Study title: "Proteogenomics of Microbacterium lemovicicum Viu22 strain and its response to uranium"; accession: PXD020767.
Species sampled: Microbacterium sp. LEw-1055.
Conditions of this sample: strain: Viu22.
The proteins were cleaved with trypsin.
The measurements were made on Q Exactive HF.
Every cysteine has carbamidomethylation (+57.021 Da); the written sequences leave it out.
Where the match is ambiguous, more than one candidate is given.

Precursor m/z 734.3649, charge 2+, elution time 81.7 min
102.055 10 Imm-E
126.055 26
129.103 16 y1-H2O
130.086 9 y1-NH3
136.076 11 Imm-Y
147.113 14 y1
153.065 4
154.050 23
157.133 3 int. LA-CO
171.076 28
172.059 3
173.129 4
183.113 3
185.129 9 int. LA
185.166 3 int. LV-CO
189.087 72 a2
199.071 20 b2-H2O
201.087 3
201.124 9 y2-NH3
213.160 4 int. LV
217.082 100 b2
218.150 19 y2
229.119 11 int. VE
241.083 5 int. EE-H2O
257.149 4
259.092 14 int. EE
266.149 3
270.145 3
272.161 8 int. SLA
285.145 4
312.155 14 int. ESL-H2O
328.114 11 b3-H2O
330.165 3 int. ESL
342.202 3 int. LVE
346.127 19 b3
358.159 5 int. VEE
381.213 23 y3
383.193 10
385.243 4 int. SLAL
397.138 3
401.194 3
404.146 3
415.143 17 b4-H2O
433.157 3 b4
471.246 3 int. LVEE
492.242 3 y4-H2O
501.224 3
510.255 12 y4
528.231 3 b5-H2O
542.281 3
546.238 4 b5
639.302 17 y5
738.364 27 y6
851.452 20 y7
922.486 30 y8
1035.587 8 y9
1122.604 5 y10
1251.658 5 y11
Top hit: SEESLALVEEYAK
Certainty: confident, 99%
Formula: C64H102N14O25
Mass error: +0.8 ppm
Bond coverage: 11 of 12
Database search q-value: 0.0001
Measured neutral mass: 1466.715 Da
Order not shown by the fragments: S1-E2